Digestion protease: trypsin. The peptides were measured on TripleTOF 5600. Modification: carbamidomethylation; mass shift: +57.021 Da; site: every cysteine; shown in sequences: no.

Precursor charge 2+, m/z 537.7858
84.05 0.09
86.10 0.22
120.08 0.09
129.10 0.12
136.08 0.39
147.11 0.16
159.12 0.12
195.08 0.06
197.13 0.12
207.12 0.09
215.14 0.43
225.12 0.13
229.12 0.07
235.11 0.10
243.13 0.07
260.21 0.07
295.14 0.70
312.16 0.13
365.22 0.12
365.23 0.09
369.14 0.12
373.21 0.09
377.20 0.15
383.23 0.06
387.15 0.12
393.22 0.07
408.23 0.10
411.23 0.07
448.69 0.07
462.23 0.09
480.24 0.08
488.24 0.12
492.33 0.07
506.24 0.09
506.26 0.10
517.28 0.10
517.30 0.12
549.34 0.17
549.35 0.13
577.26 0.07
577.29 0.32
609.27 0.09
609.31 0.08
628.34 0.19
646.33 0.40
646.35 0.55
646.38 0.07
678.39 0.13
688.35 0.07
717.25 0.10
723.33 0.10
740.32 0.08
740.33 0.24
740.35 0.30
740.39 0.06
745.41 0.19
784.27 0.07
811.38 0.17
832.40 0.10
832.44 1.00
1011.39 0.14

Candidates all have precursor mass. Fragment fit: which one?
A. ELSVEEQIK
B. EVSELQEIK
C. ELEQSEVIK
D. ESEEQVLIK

Final answer: A, ELSVEEQIK. Per candidate, the matched b and y ions number 7 for A, 3 for B, 3 for C and 2 for D.

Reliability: confident, 99%
Peak annotations: {"y1": 147.11, "y4": 517.30, "y5": 646.35, "y6": 745.41, "y6(2+)": 373.21, "y7": 832.44, "b2": 243.13, "y1-H2O": 129.10, "y5-H2O": 628.34, "b2-H2O": 225.12, "b3-H2O": 312.16, "b4-H2O": 411.23, "a2": 215.14, "imm L/I": 86.10}